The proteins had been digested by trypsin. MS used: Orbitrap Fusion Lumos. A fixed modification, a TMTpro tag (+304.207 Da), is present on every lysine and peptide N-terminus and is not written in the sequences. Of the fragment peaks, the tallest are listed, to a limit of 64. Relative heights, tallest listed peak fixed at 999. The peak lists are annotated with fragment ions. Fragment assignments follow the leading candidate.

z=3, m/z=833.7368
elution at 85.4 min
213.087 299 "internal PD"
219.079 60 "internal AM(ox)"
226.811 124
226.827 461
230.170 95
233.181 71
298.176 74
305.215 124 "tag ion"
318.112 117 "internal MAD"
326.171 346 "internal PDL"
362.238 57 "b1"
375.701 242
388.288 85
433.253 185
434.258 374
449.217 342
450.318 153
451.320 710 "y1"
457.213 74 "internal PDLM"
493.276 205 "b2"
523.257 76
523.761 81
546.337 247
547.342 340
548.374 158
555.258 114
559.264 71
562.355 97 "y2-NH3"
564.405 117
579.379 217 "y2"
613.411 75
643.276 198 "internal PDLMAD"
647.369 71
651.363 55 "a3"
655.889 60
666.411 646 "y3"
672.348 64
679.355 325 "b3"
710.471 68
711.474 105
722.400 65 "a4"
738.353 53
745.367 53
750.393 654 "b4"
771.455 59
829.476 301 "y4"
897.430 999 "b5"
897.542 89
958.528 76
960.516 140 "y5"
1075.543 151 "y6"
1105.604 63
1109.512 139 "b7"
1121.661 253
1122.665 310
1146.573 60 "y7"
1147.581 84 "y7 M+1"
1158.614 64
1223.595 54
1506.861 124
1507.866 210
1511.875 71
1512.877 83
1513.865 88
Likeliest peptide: GMWAM(ox)PDLMADMYSQK, almost certain
Modifications: oxidation on M5; Formula: C97[13C]14H173N21[15N]4O31S4; Theoretical neutral mass: 2498.1963 Da; Precursor error: -3.1 ppm; Share of listed intensity explained: 53%; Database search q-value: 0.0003; Observed mass: 2498.189 Da; Order not shown by the fragments: P6-D7, L8-M9